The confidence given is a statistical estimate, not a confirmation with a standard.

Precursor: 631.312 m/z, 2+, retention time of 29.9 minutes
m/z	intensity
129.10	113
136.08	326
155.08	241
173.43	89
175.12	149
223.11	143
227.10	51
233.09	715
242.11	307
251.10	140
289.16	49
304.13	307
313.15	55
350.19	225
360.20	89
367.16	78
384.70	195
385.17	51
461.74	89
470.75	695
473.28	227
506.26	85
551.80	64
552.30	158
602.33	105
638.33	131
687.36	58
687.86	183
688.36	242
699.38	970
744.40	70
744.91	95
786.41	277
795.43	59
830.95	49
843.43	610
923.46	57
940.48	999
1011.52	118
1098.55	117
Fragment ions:
imm. Y	136.08
int PG	155.08
y(1)	175.12
a(2)	223.11
int PE	227.10
b(2)-H2O	233.09
int PGS	242.11
b(2)	251.10
y(2)	289.16
b(3)-H2O	304.13
int SAPG	313.15
y(6)²⁺	350.19
y(3)	360.20
y(7)-H2O²⁺	384.70
y(9)-H2O²⁺	461.74
y(9)²⁺	470.75
y(4)	473.28
y(10)²⁺	506.26
y(5)	602.33
y(6)	699.38
y(7)	786.41
y(8)	843.43
y(9)-NH3	923.46
y(9)	940.48
y(10)	1011.52
y(11)	1098.55
Plausible peptides:
1. YSAPGSPELANR (0.99)
Elemental formula: C54H84N16O19 | Share of listed intensity explained: 84% | Observed mass: 1260.609 Da

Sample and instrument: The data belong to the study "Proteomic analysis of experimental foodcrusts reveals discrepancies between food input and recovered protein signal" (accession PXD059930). Foodcrust extracted in 6 M GuHCl, reduced/alkylated (TCEP/CAA), SP3 bead clean-up, trypsin digestion, C18 ZipTip desalting; nanoLC C18 on Orbitrap Fusion, positive mode DDA top12, HCD. The proteins underwent trypsin digestion. Measured on Orbitrap Fusion (HCD).